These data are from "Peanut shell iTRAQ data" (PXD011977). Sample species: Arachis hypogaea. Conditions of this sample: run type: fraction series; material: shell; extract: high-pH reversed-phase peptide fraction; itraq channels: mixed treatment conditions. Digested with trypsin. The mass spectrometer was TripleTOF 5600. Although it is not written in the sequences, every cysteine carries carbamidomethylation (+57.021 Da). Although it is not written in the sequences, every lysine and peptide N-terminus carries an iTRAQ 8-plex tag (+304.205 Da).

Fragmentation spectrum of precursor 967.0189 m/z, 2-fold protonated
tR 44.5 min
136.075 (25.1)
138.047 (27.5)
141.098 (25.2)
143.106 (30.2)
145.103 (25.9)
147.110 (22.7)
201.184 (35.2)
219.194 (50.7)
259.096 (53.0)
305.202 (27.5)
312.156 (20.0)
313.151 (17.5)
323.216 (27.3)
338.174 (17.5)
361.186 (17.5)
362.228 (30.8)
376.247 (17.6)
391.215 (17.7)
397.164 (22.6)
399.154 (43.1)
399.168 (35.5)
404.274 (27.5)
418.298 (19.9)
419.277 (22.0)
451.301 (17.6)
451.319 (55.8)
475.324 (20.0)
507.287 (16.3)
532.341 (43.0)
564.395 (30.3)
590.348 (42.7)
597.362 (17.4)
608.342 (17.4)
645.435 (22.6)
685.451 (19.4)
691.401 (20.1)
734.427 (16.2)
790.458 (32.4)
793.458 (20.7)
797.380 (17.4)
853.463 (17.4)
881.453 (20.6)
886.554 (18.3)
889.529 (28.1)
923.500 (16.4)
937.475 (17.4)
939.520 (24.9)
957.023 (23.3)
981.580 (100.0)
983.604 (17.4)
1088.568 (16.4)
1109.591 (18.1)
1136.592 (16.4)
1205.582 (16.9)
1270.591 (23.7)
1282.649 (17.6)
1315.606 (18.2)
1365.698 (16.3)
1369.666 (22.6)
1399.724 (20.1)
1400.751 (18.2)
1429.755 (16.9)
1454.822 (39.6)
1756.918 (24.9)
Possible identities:
#1 GLDFSGLMEDIK, 99%
PTMs: only the fixed ones
Mass error: -13.2 ppm
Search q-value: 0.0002
Observed mass: 1932.023 Da
Peak labels:
136.075 (25.1) (n/a)
138.047 (27.5) (n/a)
141.098 (25.2) (n/a)
143.106 (30.2) (n/a)
145.103 (25.9) (n/a)
147.110 (22.7) (n/a)
201.184 (35.2) (n/a)
219.194 (50.7) (n/a)
259.096 (53.0) (n/a)
305.202 (27.5) (n/a)
312.156 (20.0) (n/a)
313.151 (17.5) (n/a)
323.216 (27.3) (n/a)
338.174 (17.5) (n/a)
361.186 (17.5) (n/a)
362.228 (30.8) (b1+)
376.247 (17.6) (n/a)
391.215 (17.7) (n/a)
397.164 (22.6) (n/a)
399.154 (43.1) (n/a)
399.168 (35.5) (n/a)
404.274 (27.5) (n/a)
418.298 (19.9) (n/a)
419.277 (22.0) (n/a)
451.301 (17.6) (n/a)
451.319 (55.8) (y1+)
475.324 (20.0) (b2+)
507.287 (16.3) (n/a)
532.341 (43.0) (n/a)
564.395 (30.3) (y2+)
590.348 (42.7) (b3+)
597.362 (17.4) (n/a)
608.342 (17.4) (n/a)
645.435 (22.6) (n/a)
685.451 (19.4) (n/a)
691.401 (20.1) (n/a)
734.427 (16.2) (n/a)
790.458 (32.4) (y4-H2O+)
793.458 (20.7) (n/a)
797.380 (17.4) (n/a)
853.463 (17.4) (n/a)
881.453 (20.6) (b6+)
886.554 (18.3) (n/a)
889.529 (28.1) (n/a)
923.500 (16.4) (n/a)
937.475 (17.4) (n/a)
939.520 (24.9) (y5+)
957.023 (23.3) (n/a)
981.580 (100.0) (n/a)
983.604 (17.4) (n/a)
1088.568 (16.4) (n/a)
1109.591 (18.1) (n/a)
1136.592 (16.4) (n/a)
1205.582 (16.9) (n/a)
1270.591 (23.7) (n/a)
1282.649 (17.6) (n/a)
1315.606 (18.2) (n/a)
1365.698 (16.3) (n/a)
1369.666 (22.6) (b10+)
1399.724 (20.1) (n/a)
1400.751 (18.2) (n/a)
1429.755 (16.9) (n/a)
1454.822 (39.6) (n/a)
1756.918 (24.9) (n/a)